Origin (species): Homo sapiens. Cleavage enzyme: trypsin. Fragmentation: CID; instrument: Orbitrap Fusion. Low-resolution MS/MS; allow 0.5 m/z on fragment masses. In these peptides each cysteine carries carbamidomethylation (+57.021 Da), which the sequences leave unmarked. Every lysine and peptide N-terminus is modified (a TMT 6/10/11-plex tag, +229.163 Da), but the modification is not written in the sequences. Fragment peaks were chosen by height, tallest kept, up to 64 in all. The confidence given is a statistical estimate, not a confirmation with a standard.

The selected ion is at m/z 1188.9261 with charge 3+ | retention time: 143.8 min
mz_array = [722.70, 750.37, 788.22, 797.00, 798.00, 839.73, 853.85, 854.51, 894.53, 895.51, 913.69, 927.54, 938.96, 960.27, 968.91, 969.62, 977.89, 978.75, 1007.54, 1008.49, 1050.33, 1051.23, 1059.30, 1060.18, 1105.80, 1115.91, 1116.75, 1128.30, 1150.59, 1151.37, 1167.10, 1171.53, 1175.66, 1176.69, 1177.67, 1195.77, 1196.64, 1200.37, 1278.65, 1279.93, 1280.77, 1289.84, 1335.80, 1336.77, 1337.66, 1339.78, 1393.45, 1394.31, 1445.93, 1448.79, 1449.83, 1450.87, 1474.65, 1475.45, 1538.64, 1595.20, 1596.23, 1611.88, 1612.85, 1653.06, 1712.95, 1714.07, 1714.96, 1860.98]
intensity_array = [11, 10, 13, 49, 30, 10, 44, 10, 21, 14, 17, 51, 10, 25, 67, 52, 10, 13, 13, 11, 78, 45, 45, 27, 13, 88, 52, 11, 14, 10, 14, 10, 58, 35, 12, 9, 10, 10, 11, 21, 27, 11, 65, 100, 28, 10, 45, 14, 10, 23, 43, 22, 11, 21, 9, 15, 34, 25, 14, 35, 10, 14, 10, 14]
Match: YYGHGANSPISTDLFTYLCPALLYQIDSR
Conf.: 99%
Mods: only the fixed ones
Elemental formula: C160[13C]4H243N38[15N]O48S
Bonds covered: 14 of 28
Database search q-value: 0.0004
Organism: Homo sapiens
Measured neutral mass: 3563.756 Da
Annotation:
| m/z | ion |
|---|---|
| 750.37 | b4+ |
| 797.00 | b13++ |
| 853.85 | b14++ |
| 894.53 | y7+ |
| 895.51 | y7+ M+1 |
| 1007.54 | y8+ |
| 1059.30 | b17++ |
| 1115.91 | b18++ |
| 1175.66 | y10+ |
| 1195.77 | b19++ |
| 1279.93 | b21++ |
| 1289.84 | b10+ |
| 1335.80 | y11+ |
| 1448.79 | y12+ |
| 1449.83 | a12+ |
| 1474.65 | b24++ |
| 1538.64 | b25++ |
| 1595.20 | b26++ |
| 1611.88 | y13+ |
| 1612.85 | y13+ M+1 |
| 1712.95 | y14+ |